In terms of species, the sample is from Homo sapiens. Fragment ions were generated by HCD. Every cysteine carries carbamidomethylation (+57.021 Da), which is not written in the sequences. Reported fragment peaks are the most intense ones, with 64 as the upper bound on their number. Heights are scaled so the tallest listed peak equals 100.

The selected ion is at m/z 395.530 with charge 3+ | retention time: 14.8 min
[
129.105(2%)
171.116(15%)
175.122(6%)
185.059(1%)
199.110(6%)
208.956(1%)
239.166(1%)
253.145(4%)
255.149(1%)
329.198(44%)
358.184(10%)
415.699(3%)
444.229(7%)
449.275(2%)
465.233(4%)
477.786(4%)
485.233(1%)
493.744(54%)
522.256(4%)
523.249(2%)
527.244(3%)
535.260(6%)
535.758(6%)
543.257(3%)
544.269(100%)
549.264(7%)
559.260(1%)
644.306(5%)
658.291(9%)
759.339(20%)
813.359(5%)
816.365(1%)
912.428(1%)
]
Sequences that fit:
  PTGVDRDDGPR (prob. 0.99)
Modifications: none | Elemental formula: C47H77N17O19 | Explained intensity: 79% | Protein: Protein LRATD2 (LRATD2, Q96KN1) | Residues: 21-31
Peaks accounted for: y1 at 175.122 | y3 at 329.198 | y4 at 444.229 | y5 at 559.260 | y6^2 at 358.184 | y7^2 at 415.699 | y8^2 at 465.233 | y9^2 at 493.744 | y10^2 at 544.269 | b2 at 199.110 | y2-17 at 255.149 | y7-17 at 813.359 | y8-17 at 912.428 | y9-17^2 at 485.233 | y10-18^2 at 535.260 | y10-17^2 at 535.758 | a2 at 171.116